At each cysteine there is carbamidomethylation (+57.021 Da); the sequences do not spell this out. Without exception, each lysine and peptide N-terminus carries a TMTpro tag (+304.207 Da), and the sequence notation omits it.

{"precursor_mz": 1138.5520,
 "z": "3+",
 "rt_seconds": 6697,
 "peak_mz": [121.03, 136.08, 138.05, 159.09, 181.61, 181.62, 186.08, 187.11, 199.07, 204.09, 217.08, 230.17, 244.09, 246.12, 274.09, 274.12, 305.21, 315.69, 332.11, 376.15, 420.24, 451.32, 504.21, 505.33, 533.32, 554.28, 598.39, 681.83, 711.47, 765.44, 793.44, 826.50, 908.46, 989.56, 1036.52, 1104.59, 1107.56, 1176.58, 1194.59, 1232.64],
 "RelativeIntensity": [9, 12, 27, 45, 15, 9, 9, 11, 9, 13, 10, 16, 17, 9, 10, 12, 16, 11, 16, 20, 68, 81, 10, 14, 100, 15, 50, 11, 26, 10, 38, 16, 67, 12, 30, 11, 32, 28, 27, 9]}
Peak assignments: 451.32: y1 +K | 598.39: y2 +F | 711.47: y3 +L | 826.50: y4 +D | 989.56: y5 +Y | 1104.59: y6 +D | 1232.64: y7 +Q | 420.24: b1 +D | 533.32: b2 +L | 793.44: b4 +PY | 908.46: b5 +D | 1036.52: b6 +Q | 1107.56: b7 +A | 1194.59: b8 +S | 1176.58: b8-H2O | 505.33: a2 | 765.44: a4 | 199.07: int. ES-H2O | 217.08: int. ES | 244.09: int. DQ | 246.12: int. SW-CO | 274.12: int. SW | 332.11: int. SED | 376.15: int. PYD | 504.21: int. PYDQ | 136.08: immonium Y | 159.09: immonium W | 305.21: whole tag
Interpretation: DLPYDQASWESEDVEIQDYDLFK (prob. 99%)
Mods: only the fixed ones
Elemental formula: C142[13C]14H227N29[15N]4O52
Mass error: -4.2 ppm
Matched intensity: 84%
Backbone bonds with an ion: 14 of 22
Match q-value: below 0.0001
From protein: Chromodomain-helicase-DNA-binding protein 4 (CHD4, Q14839)
Taxon: Homo sapiens
Measured neutral mass: 3412.634 Da

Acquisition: The sample derives from Homo sapiens. The sample: strain: RPE1; material: cells; tmt mix: wild type and Cdh1 mutant, barasertib and untreated. Proteins were cut into peptides with trypsin. The spectra come from Orbitrap Eclipse, and fragmentation was by HCD.